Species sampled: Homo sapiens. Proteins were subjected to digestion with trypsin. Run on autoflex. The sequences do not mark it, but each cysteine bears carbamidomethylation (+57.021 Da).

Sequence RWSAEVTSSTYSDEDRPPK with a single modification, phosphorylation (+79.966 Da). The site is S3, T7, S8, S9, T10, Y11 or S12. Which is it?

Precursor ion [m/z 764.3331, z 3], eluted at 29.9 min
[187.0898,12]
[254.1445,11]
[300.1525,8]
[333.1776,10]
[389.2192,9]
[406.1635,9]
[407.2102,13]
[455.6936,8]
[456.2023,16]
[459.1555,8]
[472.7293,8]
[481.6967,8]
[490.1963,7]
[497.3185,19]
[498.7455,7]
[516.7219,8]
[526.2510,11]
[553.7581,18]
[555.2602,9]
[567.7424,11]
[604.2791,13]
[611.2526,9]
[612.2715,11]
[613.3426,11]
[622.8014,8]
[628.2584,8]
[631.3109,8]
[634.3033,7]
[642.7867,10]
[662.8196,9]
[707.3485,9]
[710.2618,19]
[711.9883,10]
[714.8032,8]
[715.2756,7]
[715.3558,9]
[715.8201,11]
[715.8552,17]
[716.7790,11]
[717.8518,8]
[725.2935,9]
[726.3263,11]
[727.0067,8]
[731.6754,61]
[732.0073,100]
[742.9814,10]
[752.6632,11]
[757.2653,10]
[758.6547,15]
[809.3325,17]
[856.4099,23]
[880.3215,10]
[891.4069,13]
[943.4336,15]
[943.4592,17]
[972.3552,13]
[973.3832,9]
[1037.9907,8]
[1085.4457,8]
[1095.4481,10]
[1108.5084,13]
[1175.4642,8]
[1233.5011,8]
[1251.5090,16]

S3 carries the modification: RWS[Phospho]AEVTSSTYSDEDRPPK. For b5 at 710.2618, b6 at 809.3325 and y16++ at 891.4069, S3 gives a match and placement on T7 gives none. The observation of b5 at 710.2618, b6 at 809.3325 and y16++ at 891.4069 is consistent with S3 and inconsistent with S8. Agreement with b5 at 710.2618, b6 at 809.3325 and y16++ at 891.4069 is found for S3 but not for S9.

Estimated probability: 99%
Labelled peaks:
  732.01 precursor-H3PO4+++ iso1
  731.68 precursor-H3PO4+++
  856.41 y7
  497.32 y4
  710.26 b5
  553.76 y9++
  943.46 y8
  809.33 b6
  758.65 precursor-NH3+++
  604.28 y10++
  891.41 y16++
  300.15 internal-AEV
  455.69 b7++
  490.20 b8-H2O++